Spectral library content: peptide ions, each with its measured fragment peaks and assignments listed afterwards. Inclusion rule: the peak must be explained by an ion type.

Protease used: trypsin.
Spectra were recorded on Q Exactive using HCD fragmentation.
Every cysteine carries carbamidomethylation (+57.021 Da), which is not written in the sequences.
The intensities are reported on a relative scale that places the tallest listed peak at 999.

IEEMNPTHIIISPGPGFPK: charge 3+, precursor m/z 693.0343
147.11 270 y1
215.14 999 a2
243.13 605 b2
244.17 531 y2
372.18 157 b3
456.22 179 internal PGPGF
545.31 151 y5
699.38 565 y7
786.41 397 y8
899.50 189 y9
917.99 175 y17(2+)
1012.59 232 y10
1013.59 260 y10 13C
1065.50 153 b9
Match confidence: very high